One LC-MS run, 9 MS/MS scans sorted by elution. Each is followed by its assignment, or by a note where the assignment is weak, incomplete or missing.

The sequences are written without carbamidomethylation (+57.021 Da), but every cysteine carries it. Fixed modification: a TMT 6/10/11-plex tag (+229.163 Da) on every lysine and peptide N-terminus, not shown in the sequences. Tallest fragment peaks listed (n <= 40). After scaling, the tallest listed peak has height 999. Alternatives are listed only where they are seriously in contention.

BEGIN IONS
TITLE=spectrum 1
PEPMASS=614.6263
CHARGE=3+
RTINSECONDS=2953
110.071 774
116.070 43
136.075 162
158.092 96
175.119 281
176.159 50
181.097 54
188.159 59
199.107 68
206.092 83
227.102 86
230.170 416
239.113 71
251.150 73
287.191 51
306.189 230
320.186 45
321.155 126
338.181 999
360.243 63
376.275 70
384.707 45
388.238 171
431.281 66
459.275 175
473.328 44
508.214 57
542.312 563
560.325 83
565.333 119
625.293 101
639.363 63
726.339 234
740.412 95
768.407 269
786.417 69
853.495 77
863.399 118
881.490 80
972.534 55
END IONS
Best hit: GTAT[+79.9663]PELHTATDYR, 99%
From protein: A-kinase anchor protein 13 (AKAP13, Q12802)
Ions assigned: 110.071 (imm. H); 136.075 (imm. Y); 158.092 (y1-NH3); 175.119 (y1); 199.107 (internal-PE-CO); 227.102 (internal-PE); 230.170 (tag ion); 239.113 (internal-HT); 251.150 (internal-LH); 287.191 (b1); 321.155 (y2-NH3); 338.181 (y2); 360.243 (a2); 388.238 (b2); 431.281 (a3); 459.275 (b3); 542.312 (b4-H3PO4); 625.293 (y5); 639.363 (b5-H3PO4); 726.339 (y6); 768.407 (b6-H3PO4); 863.399 (y7); 881.490 (b7-H3PO4)

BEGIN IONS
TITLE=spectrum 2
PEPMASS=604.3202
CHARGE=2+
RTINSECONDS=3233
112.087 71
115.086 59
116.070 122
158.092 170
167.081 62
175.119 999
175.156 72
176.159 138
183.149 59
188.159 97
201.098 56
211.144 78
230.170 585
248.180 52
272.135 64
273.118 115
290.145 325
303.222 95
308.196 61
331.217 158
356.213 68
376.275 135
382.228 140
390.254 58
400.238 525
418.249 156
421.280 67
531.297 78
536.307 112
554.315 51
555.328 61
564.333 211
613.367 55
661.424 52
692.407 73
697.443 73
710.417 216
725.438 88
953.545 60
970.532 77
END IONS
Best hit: TS[+79.9663]PPLLDR, 99%
From protein: Serine/arginine repetitive matrix protein 2 (SRRM2, Q9UQ35)
Ions assigned: 112.087 (imm. R-NH3); 158.092 (y1-NH3); 175.119 (y1); 183.149 (internal-PL-CO); 211.144 (internal-PL); 230.170 (tag ion); 272.135 (y2-H2O); 273.118 (y2-NH3); 290.145 (y2); 303.222 (a1); 308.196 (internal-PPL); 331.217 (b1); 400.238 (b2-H3PO4); 421.280 (internal-PPLL); 536.307 (internal-PPLLD); 555.328 (precursor-H3PO4++); 613.367 (y5); 692.407 (y6-H2O); 710.417 (y6)

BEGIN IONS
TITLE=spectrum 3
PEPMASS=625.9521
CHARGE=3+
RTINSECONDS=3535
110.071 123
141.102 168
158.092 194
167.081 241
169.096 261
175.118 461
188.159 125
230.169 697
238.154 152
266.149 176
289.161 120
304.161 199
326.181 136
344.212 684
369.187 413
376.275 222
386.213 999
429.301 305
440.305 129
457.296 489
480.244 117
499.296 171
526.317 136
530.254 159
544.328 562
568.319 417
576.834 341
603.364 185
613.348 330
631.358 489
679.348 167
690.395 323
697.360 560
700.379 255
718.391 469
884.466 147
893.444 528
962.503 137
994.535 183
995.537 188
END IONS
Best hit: NISSSPS[+79.9663]VES[+79.9663]LPGGR, 90%; else NISSS[+79.9663]PSVES[+79.9663]LPGGR, 5%
Localization is not certain.
From protein: TBC1 domain family member 5 (TBC1D5, Q92609)
Ions assigned for the leading candidate: 158.092 (y1-NH3); 175.118 (y1); 230.169 (tag ion); 289.161 (y3); 344.212 (b1); 369.187 (y4-NH3); 386.213 (y4); 429.301 (a2); 457.296 (b2); 499.296 (y5); 526.317 (b3-H2O); 544.328 (b3); 568.319 (y6-H3PO4); 603.364 (a4); 613.348 (b4-H2O); 631.358 (b4); 690.395 (a5); 697.360 (y7-H3PO4); 700.379 (b5-H2O); 718.391 (b5); 884.466 (b7-H3PO4)

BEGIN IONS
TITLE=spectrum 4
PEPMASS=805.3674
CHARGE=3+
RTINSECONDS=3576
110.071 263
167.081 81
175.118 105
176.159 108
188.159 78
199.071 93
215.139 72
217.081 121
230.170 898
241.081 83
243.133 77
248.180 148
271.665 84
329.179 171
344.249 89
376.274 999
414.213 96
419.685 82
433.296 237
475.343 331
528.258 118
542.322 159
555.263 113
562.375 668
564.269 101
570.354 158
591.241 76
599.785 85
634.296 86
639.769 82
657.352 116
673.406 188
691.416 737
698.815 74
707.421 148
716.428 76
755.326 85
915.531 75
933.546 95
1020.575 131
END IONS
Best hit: RSS[+79.9663]DT[+79.9663]SGNEASEIESVK, 45%; else RS[+79.9663]SDT[+79.9663]SGNEASEIESVK, 40%; else RSS[+79.9663]DTS[+79.9663]GNEASEIESVK, 5%
Localization is not certain.
From protein: Centromere protein U (CENPU, Q71F23)
Ions assigned for the leading candidate: 199.071 (internal-SE-H2O); 215.139 (internal-EI-CO); 217.081 (internal-SE); 230.170 (tag ion); 243.133 (internal-EI); 271.665 (b3-H3PO4++); 329.179 (b4-H3PO4++); 376.274 (y1); 419.685 (b5-H3PO4++); 475.343 (y2); 542.322 (b3-H3PO4); 562.375 (y3); 657.352 (b4-H3PO4); 673.406 (y4-H2O); 691.416 (y4); 755.326 (b4); 915.531 (y6-H2O); 933.546 (y6); 1020.575 (y7)

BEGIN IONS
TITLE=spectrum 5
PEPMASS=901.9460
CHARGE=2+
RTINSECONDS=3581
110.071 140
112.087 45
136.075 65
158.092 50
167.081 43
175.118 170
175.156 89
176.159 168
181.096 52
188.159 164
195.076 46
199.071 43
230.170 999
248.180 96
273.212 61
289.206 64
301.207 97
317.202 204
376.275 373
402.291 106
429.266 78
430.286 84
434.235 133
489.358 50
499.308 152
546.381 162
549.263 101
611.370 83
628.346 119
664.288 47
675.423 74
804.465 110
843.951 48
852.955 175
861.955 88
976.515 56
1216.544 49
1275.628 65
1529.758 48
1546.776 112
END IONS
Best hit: SIS[+79.9663]ETGDEEGLK, 95%
From protein: Bromodomain and PHD finger-containing protein 3 (BRPF3, Q9ULD4)
Ions assigned: 230.170 (tag ion); 289.206 (a1); 317.202 (b1); 376.275 (y1); 402.291 (a2); 430.286 (b2); 489.358 (y2); 499.308 (b3-H3PO4); 546.381 (y3); 628.346 (b4-H3PO4); 675.423 (y4); 804.465 (y5); 852.955 (precursor-H3PO4++); 976.515 (y7); 1216.544 (b10-H3PO4); 1275.628 (y10-H3PO4)

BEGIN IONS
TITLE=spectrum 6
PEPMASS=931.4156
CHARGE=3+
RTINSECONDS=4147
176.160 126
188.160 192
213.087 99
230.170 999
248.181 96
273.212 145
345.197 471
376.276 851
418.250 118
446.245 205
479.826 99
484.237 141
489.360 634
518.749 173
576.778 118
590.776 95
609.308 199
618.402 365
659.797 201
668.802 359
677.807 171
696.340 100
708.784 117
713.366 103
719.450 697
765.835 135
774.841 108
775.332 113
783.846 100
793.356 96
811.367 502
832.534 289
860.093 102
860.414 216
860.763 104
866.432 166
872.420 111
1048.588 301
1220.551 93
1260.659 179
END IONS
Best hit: DTYSDRS[+79.9663]GSSSPDS[+79.9663]EITELK, 80%; else DTYSDRSGS[+79.9663]SSPDS[+79.9663]EITELK, 10%; else DTYSDRSGSSS[+79.9663]PDS[+79.9663]EITELK, 5%
Localization is not certain.
From protein: CTP synthase 1 (CTPS1, P17812)
Ions assigned for the leading candidate: 213.087 (internal-PD); 230.170 (tag ion); 345.197 (b1); 376.276 (y1); 418.250 (a2); 446.245 (b2); 484.237 (b6++); 489.360 (y2); 518.749 (b7-H3PO4++); 590.776 (b9-H3PO4++); 609.308 (b3); 618.402 (y3); 677.807 (b11-H3PO4++); 696.340 (b4); 719.450 (y4); 783.846 (b13-H3PO4++); 793.356 (b5-H2O); 811.367 (b5); 832.534 (y5)

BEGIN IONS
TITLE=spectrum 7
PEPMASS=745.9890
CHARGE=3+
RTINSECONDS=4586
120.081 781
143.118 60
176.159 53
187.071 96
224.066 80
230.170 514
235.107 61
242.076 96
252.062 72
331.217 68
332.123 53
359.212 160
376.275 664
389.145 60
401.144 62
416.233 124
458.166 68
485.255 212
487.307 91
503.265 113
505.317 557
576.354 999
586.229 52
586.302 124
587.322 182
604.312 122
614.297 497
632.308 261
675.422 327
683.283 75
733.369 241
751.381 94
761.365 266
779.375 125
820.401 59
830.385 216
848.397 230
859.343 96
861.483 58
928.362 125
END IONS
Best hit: EGSEFS[+79.9663]FS[+79.9663]DGEVAEK, 95%; else EGS[+79.9663]EFSFS[+79.9663]DGEVAEK, 5%
Localization is not certain.
From protein: Serine/threonine-protein kinase RIO2 (RIOK2, Q9BVS4)
Ions assigned for the leading candidate: 120.081 (imm. F); 187.071 (internal-GE); 230.170 (tag ion); 331.217 (a1); 359.212 (b1); 376.275 (y1); 416.233 (b2); 485.255 (b3-H2O); 487.307 (y2-H2O); 503.265 (b3); 505.317 (y2); 576.354 (y3); 604.312 (a4); 614.297 (b4-H2O); 632.308 (b4); 675.422 (y4); 751.381 (a5); 761.365 (b5-H2O); 779.375 (b5); 848.397 (b6-H3PO4); 861.483 (y6); 928.362 (b6-H2O)

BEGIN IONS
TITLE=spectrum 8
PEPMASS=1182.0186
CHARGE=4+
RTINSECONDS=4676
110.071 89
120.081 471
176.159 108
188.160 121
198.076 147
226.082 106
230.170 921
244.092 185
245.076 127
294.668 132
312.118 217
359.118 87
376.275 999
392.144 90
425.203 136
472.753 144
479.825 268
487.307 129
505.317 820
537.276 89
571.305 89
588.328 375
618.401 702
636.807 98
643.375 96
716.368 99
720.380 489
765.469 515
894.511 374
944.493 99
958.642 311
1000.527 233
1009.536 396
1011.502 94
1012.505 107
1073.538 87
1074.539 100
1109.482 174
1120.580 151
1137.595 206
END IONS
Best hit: RSDVQEESEGS[+79.9663]DTDDNKDS[+79.9663]AAFEDNEVQDEFLEK, 15%; else RSDVQEES[+79.9663]EGSDTDDNKDS[+79.9663]AAFEDNEVQDEFLEK, 15%; else RSDVQEES[+79.9663]EGS[+79.9663]DTDDNKDSAAFEDNEVQDEFLEK, 15%; else RSDVQEESEGSDT[+79.9663]DDNKDS[+79.9663]AAFEDNEVQDEFLEK, 15%
Localization is not certain.
Ions assigned for the leading candidate: 120.081 (imm. F); 226.082 (internal-NE-H2O); 230.170 (tag ion); 244.092 (internal-NE); 245.076 (internal-ED); 294.668 (b3++); 359.118 (internal-EDN); 376.275 (y1); 392.144 (internal-FED); 472.753 (b6++); 487.307 (y2-H2O); 505.317 (y2); 537.276 (b7++); 571.305 (b3-NH3); 588.328 (b3); 618.401 (y3); 765.469 (y4); 894.511 (y5); 944.493 (b6); 1009.536 (y6); 1073.538 (b7); 1074.539 (b7 13C); 1120.580 (y7-NH3); 1137.595 (y7)

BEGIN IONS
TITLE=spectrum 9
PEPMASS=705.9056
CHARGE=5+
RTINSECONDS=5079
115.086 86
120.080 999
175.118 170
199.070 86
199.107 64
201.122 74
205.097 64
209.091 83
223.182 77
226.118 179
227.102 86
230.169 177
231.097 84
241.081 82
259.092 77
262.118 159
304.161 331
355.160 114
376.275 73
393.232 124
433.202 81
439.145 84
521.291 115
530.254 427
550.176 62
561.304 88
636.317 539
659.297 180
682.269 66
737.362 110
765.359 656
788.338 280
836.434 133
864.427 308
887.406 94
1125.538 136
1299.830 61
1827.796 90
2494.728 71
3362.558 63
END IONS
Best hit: YQDEVFGGFVTEPQEES[+79.9663]EEEVEEPEER, 60%; else YQDEVFGGFVT[+79.9663]EPQEESEEEVEEPEER, 35%
Localization is not certain.
From protein: Ras GTPase-activating protein-binding protein 1 (G3BP1, Q13283)
Ions assigned for the leading candidate: 120.080 (imm. F); 175.118 (y1); 199.107 (internal-EP-CO); 201.122 (internal-VT); 205.097 (internal-FG); 209.091 (internal-EP-H2O); 226.118 (internal-PQ); 227.102 (internal-EP); 230.169 (tag ion); 231.097 (internal-TE); 241.081 (internal-EE-H2O); 259.092 (internal-EE); 262.118 (internal-FGG); 304.161 (y2); 355.160 (internal-EPQ); 393.232 (b1); 433.202 (y3); 521.291 (b2); 530.254 (y4); 636.317 (b3); 659.297 (y5); 737.362 (a4); 765.359 (b4); 788.338 (y6); 836.434 (a5); 864.427 (b5); 887.406 (y7); 1125.538 (b8)

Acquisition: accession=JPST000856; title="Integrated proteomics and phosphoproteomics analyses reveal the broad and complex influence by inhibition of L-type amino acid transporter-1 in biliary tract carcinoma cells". The sample derives from Homo sapiens. Sample details: strain: KKU-100; material: biliary tract cancer cells; extract: IMAC phosphopeptide enrichment. The protease used was trypsin. Data acquired on Q Exactive.